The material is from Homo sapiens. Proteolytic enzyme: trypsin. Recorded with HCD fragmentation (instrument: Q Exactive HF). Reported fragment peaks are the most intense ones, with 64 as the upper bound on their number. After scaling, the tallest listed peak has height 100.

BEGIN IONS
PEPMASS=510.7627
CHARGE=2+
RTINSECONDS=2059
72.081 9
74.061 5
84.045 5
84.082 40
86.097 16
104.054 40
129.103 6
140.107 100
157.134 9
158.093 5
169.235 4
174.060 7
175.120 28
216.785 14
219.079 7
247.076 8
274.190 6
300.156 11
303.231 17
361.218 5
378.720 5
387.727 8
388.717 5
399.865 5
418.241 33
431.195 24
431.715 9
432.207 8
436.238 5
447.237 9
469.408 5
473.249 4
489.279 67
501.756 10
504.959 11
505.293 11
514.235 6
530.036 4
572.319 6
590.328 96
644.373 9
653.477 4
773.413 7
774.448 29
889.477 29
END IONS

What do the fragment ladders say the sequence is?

Charge 2+ and m/z 510.7627 put the neutral mass of the precursor at 1019.511 Da.

Stepping through the y ions from the C-terminus, beginning from water plus a proton (19.018):
y1 175.120: +156.102 = R
y2 274.190: +99.070 = V
y3 361.218: +87.028 = S
y4 418.241: +57.023 = G
y5 489.279: +71.038 = A
y6 590.328: +101.049 = T
y? 774.448: +184.120 = a gap that fits A + L/I (order open)
y? 889.477: +115.029 = D
What remains between the final y ion and the whole peptide (MH+)? 131.04 = M

b ladder (N-terminus first), start = proton (1.007):
b2 247.076: +246.069 = a gap that fits D + M (order open)
b? 431.195: +184.119 = a gap that fits A + L/I (order open)

Result: MD{184.119}TAGSVR, incomplete where a mass is shown.

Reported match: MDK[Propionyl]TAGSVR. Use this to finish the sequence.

The gap of 184.119 is K[Propionyl], calculated 184.121.
Total: 1019.507 Da calculated, 1019.511 Da from the precursor.

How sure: probable
Interpreted peaks: 72.081 immonium V, 74.061 immonium T, 104.054 immonium M, 158.093 y1-NH3, 175.120 y1, 219.079 a2, 247.076 b2, 274.190 y2, 300.156 internal-DK[Propionyl], 361.218 y3, 378.720 y7-H2O^2+, 387.727 y7^2+, 418.241 y4, 431.195 b3, 436.238 y8-H2O^2+, 489.279 y5, 501.756 precursor-H2O^2+, 514.235 b4-H2O, 572.319 y6-H2O, 590.328 y6, 774.448 y7, 889.477 y8